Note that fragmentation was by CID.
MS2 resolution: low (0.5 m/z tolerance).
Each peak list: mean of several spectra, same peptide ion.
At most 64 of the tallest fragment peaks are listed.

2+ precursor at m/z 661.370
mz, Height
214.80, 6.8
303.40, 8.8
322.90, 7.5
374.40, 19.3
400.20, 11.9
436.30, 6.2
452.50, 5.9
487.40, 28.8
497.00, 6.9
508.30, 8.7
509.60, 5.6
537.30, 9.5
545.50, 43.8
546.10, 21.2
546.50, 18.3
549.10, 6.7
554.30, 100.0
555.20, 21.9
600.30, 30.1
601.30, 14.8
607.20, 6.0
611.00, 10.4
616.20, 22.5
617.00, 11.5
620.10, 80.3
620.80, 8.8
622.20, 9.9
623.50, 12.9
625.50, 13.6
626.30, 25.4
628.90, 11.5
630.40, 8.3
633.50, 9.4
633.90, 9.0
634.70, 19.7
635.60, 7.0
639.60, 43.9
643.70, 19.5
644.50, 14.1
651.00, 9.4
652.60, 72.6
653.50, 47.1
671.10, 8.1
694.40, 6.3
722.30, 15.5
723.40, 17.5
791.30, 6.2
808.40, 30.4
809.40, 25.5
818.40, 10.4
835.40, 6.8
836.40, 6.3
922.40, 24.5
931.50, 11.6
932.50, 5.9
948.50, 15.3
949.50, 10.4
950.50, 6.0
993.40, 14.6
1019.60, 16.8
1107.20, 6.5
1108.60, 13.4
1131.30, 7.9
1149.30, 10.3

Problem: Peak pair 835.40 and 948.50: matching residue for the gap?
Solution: The peaks are 113.10 apart, matching leucine or isoleucine (L/I) with residue mass 113.08.

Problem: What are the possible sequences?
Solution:
  TINANHALLAQR [almost certain, 99%]

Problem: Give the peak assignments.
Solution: 374.40 is y3; 487.40 is y4; 600.30 is y5; 808.40 is y7; 922.40 is y8; 993.40 is y9; 554.30 is y10 2+; 611.00 is y11 2+; 400.20 is b4; 722.30 is b7; 835.40 is b8; 948.50 is b9; 1019.60 is b10; 791.30 is y7-NH3; 818.40 is b8-NH3; 931.50 is b9-NH3; 694.40 is a7; 652.60 is p-H2O 2+; 601.30 is y5 M+1; 932.50 is b9-NH3 M+1; 949.50 is b9 M+1

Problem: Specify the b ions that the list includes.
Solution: b4, b7, b8, b9 and b10.

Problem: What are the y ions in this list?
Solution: y3, y4, y5, y7, y8, y9, y10 and y11.

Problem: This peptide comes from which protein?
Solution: 2-methylisocitrate lyase (prpB, P77541), residues 25 to 36.